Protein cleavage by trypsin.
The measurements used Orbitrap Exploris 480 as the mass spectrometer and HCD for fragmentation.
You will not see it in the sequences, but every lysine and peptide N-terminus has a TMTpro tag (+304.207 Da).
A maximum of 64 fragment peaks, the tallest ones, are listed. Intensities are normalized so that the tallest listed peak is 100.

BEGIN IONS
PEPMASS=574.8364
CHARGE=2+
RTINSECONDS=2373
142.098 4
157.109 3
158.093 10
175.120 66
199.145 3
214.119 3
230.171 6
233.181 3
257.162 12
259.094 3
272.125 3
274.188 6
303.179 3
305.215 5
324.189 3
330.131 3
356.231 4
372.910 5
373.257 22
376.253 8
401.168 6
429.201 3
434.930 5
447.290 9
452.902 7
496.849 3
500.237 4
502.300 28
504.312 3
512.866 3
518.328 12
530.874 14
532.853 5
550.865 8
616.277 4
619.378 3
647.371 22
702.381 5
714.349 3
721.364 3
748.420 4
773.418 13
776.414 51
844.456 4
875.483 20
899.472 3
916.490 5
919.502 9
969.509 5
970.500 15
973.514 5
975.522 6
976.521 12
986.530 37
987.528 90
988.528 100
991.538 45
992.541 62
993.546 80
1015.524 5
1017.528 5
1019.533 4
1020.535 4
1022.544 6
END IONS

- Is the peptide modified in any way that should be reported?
  No reportable modification.

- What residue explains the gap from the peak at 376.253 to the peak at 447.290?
  That is a gap of 71.037, so it matches alanine (A) (residue mass 71.037).

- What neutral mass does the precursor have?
  By the relation M = (m/z − 1.00728) × 2, M is 1147.658 Da.

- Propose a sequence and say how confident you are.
  AAAEEVVR
Chance of being right: 99%
Alternative assignments: none close

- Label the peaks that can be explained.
  175.120: y1
776.414: b5
502.300: y4
373.257: y3
647.371: b4
875.483: b6
773.418: y7
257.162: y2-NH3
518.328: b3
158.093: y1-NH3
447.290: b2
376.253: b1
274.188: y2
401.168: internal AAEE
305.215: tag ion
702.381: y6
748.420: a5
356.231: y3-NH3
330.131: internal AEE
429.201: internal AEEV
619.378: a4
157.109: y1-H2O
272.125: internal AAE

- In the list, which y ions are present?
  y1, y2, y3, y4, y6 and y7.

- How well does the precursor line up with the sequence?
  The error is +5.3 ppm relative to the theoretical m/z of 574.8334.